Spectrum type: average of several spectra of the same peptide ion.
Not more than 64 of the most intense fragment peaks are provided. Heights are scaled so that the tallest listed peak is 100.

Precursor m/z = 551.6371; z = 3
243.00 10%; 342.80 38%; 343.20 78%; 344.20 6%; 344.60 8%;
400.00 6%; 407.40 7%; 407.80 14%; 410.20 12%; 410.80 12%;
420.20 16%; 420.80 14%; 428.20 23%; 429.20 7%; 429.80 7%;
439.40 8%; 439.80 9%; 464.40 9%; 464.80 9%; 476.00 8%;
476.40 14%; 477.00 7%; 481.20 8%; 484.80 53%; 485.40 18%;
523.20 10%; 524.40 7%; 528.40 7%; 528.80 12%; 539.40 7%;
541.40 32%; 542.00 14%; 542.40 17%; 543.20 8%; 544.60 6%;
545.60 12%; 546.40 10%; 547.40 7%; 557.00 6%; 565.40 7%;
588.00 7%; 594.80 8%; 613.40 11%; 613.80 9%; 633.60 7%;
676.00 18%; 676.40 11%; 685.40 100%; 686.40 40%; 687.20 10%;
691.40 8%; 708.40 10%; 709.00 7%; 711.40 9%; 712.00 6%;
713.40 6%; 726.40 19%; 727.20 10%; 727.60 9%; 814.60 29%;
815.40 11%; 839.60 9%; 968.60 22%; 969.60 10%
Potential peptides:
1. VQTVLGQIEPDQLGR | almost certain
Mods: none
Explained intensity: 53%
Bond coverage: 8 of 14
Species: Danio rerio
Peak identities: y6²⁺ at 343.20 | y7²⁺ at 407.80 | b4-H2O at 410.20 | b8²⁺ at 420.20 | b4 at 428.20 | b4+i at 429.20 | y8²⁺ at 464.40 | b9-H2O²⁺ at 476.00 | b9²⁺ at 484.80 | y9²⁺ at 528.40 | b5 at 541.40 | y10²⁺ at 557.00 | y11²⁺ at 613.40 | y6 at 685.40 | y6+i at 686.40 | b7-H2O at 708.40 | b13²⁺ at 711.40 | y13²⁺ at 713.40 | b7 at 726.40 | b8 at 839.60 | b9 at 968.60 | b9+i at 969.60

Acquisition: Material from Danio rerio was analysed. Fragmentation type: CID. Fragment tolerance: 0.5 m/z.